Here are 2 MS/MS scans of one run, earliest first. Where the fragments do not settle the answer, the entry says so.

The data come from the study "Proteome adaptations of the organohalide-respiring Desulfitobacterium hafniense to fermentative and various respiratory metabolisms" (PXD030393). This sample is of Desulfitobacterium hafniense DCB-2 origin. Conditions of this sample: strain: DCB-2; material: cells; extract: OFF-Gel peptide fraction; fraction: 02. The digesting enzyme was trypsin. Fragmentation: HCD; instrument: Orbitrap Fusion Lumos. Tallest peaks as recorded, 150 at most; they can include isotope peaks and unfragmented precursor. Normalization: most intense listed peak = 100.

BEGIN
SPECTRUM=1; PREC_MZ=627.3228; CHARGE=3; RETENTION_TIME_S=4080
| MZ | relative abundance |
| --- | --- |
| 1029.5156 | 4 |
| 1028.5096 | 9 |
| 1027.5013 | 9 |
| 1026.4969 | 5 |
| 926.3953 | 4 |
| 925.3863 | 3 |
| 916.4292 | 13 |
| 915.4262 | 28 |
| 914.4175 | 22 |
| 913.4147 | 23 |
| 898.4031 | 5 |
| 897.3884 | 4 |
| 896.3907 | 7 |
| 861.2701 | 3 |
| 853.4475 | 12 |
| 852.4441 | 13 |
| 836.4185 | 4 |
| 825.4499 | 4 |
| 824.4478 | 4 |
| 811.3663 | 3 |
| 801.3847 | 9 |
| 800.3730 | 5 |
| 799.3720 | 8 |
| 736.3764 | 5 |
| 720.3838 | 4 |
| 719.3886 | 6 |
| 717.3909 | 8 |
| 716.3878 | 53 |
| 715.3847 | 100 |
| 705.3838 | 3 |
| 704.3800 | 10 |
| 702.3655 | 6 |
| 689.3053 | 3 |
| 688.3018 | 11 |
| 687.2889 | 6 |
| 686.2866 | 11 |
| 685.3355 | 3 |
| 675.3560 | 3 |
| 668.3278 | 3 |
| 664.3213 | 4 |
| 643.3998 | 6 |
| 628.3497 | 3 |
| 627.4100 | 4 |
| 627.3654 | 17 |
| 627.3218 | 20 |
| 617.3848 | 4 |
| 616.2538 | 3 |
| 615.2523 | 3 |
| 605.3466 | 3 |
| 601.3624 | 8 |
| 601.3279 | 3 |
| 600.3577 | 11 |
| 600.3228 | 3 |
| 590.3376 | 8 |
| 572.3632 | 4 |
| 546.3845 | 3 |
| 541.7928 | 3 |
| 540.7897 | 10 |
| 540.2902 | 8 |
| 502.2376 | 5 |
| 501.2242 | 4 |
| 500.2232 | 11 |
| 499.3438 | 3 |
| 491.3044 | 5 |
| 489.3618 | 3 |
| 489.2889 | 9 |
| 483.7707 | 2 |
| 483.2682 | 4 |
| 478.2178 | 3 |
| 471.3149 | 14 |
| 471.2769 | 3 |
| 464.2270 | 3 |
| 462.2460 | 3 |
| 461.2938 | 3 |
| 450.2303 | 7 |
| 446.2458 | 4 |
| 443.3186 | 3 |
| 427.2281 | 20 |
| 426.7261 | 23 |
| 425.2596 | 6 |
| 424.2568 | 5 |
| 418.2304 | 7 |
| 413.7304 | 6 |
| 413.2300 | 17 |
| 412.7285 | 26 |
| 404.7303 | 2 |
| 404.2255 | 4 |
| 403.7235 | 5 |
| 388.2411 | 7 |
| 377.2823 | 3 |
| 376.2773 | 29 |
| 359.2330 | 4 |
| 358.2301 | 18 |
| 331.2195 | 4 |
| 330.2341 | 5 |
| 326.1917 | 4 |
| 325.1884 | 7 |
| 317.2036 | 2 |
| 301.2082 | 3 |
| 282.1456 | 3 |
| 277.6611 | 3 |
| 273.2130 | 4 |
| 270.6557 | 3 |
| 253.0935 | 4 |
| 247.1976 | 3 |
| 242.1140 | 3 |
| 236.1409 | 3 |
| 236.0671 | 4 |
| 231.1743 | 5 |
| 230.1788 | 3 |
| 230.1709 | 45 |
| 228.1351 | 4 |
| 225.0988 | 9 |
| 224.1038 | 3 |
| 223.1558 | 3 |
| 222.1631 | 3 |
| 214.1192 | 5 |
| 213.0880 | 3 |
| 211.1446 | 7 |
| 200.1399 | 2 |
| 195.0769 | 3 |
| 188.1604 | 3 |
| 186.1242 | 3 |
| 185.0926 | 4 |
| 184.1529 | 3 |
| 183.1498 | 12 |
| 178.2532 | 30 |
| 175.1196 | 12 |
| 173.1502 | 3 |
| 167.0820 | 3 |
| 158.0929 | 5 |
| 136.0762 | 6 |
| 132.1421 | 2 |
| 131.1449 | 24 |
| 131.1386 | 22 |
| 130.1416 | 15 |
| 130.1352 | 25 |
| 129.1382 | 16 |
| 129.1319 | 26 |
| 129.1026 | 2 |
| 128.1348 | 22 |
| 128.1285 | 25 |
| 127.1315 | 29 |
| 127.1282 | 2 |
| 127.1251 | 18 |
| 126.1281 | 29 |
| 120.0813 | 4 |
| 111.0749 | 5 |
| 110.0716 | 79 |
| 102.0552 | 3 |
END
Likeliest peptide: (+229.16)-QIEDHINLADH(+15.99)SSR (fair, 70%); else none of these (speculative, 30%)
Peak assignments:
m/z 102.0552: imm(E)
m/z 110.0716: imm(H)
m/z 111.0749: imm(H) isotope
m/z 126.1281: tag reporter
m/z 127.1251: tag reporter
m/z 127.1282: tag reporter
m/z 127.1315: tag reporter
m/z 128.1285: tag reporter
m/z 128.1348: tag reporter
m/z 129.1319: tag reporter
m/z 129.1382: tag reporter
m/z 130.1352: tag reporter
m/z 130.1416: tag reporter
m/z 131.1386: tag reporter
m/z 131.1449: tag reporter
m/z 132.1421: tag reporter isotope
m/z 158.0929: y1-NH3
m/z 175.1196: y1
m/z 200.1399: IN-CO internal
m/z 225.0988: DH-CO internal
m/z 228.1351: IN internal
m/z 230.1709: intact tag
m/z 231.1743: intact tag isotope
m/z 253.0935: DH internal
m/z 330.2341: a1
m/z 358.2301: b1
m/z 359.2330: b1 isotope
m/z 426.7261: b5++
m/z 427.2281: b5++ isotope
m/z 443.3186: a2
m/z 471.3149: b2
m/z 483.2682: b6++
m/z 483.7707: b6++ isotope
m/z 502.2376: y4
m/z 540.2902: b7++
m/z 540.7897: b7++ isotope
m/z 572.3632: a3
m/z 600.3577: b3
m/z 601.3624: b3 isotope
m/z 627.3218: p+++
m/z 688.3018: y6
m/z 689.3053: y6 isotope
m/z 715.3847: b4
m/z 716.3878: b4 isotope
m/z 717.3909: b4 2nd isotope
m/z 801.3847: y7
m/z 824.4478: a5
m/z 825.4499: a5 isotope
m/z 852.4441: b5
m/z 853.4475: b5 isotope
m/z 898.4031: y8-NH3
m/z 915.4262: y8
m/z 916.4292: y8 isotope
m/z 1028.5096: y9
m/z 1029.5156: y9 isotope

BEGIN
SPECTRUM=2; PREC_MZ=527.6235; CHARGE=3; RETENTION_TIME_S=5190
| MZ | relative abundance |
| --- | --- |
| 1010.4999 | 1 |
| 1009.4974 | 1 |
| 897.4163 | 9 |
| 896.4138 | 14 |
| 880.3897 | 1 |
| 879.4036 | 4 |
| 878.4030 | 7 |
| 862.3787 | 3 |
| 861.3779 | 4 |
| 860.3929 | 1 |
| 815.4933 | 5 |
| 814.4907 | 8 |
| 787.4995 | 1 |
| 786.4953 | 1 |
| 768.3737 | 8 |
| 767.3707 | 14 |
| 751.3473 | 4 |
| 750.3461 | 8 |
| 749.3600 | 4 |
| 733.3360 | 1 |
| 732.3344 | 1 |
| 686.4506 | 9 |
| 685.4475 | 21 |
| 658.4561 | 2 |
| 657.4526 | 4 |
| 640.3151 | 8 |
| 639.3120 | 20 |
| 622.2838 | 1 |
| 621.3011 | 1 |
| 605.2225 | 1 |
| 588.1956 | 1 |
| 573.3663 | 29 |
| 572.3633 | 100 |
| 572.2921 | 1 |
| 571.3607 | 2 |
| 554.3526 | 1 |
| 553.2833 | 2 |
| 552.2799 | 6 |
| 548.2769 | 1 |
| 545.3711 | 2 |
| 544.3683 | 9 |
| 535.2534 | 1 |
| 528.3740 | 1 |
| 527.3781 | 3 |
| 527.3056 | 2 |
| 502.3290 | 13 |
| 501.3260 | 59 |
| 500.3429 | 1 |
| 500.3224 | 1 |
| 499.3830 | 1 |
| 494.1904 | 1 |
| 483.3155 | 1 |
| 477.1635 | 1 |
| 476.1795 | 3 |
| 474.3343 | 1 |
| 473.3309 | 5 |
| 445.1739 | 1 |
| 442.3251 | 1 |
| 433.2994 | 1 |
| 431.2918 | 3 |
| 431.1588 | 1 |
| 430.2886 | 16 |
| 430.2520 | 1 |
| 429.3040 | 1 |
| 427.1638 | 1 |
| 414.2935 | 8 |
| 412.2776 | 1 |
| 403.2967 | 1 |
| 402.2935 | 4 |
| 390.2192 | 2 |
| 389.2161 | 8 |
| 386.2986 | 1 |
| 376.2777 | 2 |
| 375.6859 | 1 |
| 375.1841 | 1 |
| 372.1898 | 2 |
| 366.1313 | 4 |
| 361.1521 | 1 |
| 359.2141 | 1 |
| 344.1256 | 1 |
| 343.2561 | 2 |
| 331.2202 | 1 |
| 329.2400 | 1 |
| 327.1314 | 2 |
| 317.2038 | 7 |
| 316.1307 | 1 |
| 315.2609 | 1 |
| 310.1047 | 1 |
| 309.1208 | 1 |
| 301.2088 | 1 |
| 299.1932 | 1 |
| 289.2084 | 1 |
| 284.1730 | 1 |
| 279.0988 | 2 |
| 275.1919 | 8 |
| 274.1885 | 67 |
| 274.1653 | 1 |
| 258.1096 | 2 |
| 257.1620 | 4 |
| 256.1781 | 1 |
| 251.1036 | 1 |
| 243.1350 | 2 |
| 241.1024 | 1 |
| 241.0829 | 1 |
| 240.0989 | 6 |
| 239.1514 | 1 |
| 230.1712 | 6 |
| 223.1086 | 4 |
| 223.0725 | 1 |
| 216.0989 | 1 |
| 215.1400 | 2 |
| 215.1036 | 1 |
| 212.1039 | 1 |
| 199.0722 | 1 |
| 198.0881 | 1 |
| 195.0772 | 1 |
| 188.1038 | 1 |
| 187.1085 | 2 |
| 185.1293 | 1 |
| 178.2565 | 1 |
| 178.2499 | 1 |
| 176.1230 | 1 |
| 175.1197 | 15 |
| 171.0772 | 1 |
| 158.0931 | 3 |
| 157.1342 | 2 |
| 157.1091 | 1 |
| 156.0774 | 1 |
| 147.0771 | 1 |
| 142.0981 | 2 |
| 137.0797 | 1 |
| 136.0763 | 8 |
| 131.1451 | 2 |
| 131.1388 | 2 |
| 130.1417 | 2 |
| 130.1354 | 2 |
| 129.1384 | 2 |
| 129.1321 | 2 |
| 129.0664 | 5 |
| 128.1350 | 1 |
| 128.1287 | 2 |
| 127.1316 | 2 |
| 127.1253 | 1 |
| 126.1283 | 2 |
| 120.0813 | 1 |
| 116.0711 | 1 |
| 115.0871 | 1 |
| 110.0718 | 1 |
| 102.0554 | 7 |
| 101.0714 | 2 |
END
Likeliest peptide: (+229.16)-SLAAIEQSYDVR (firm, 99%)
Peak assignments:
m/z 101.0714: imm(Q)
m/z 102.0554: imm(E)
m/z 126.1283: tag reporter
m/z 127.1253: tag reporter
m/z 127.1316: tag reporter
m/z 128.1287: tag reporter
m/z 128.1350: tag reporter
m/z 129.1321: tag reporter
m/z 129.1384: tag reporter
m/z 130.1354: tag reporter
m/z 130.1417: tag reporter
m/z 131.1388: tag reporter
m/z 131.1451: tag reporter
m/z 136.0763: imm(Y)
m/z 137.0797: imm(Y) isotope
m/z 157.1091: y1-H2O
m/z 157.1342: LA-CO internal
m/z 158.0931: y1-NH3
m/z 175.1197: y1
m/z 176.1230: y1 isotope
m/z 185.1293: LA internal
m/z 187.1085: DV-CO internal
m/z 188.1038: QS-CO internal
m/z 198.0881: QS-H2O internal
m/z 215.1036: DV internal
m/z 215.1400: IE-CO internal
m/z 216.0989: QS internal
m/z 223.1086: SY-CO internal
m/z 230.1712: intact tag
m/z 240.0989: EQ-H2O internal
m/z 241.1024: EQ-H2O internal isotope
m/z 243.1350: IE internal
m/z 251.1036: SY internal
m/z 256.1781: y2-H2O
m/z 257.1620: y2-NH3
m/z 258.1096: EQ internal
m/z 274.1885: y2
m/z 275.1919: y2 isotope
m/z 279.0988: YD internal
m/z 289.2084: a1
m/z 317.2038: b1
m/z 366.1313: SYD internal
m/z 372.1898: y3-NH3
m/z 375.1841: y6-H2O++
m/z 375.6859: y6-H2O++ isotope
m/z 389.2161: y3
m/z 390.2192: y3 isotope
m/z 402.2935: a2
m/z 403.2967: a2 isotope
m/z 412.2776: b2-H2O
m/z 430.2886: b2
m/z 431.2918: b2 isotope
m/z 473.3309: a3
m/z 474.3343: a3 isotope
m/z 483.3155: b3-H2O
m/z 494.1904: QSYD internal
m/z 501.3260: b3
m/z 502.3290: b3 isotope
m/z 535.2534: y4-NH3
m/z 544.3683: a4
m/z 545.3711: a4 isotope
m/z 552.2799: y4
m/z 553.2833: y4 isotope
m/z 554.3526: b4-H2O
m/z 572.3633: b4
m/z 573.3663: b4 isotope
m/z 621.3011: y5-H2O
m/z 622.2838: y5-NH3
m/z 639.3120: y5
m/z 640.3151: y5 isotope
m/z 657.4526: a5
m/z 658.4561: a5 isotope
m/z 685.4475: b5
m/z 686.4506: b5 isotope
m/z 749.3600: y6-H2O
m/z 750.3461: y6-NH3
m/z 751.3473: y6-NH3 isotope
m/z 767.3707: y6
m/z 768.3737: y6 isotope
m/z 786.4953: a6
m/z 787.4995: a6 isotope
m/z 814.4907: b6
m/z 815.4933: b6 isotope
m/z 878.4030: y7-H2O
m/z 879.4036: y7-H2O isotope
m/z 896.4138: y7
m/z 897.4163: y7 isotope
m/z 1009.4974: y8
m/z 1010.4999: y8 isotope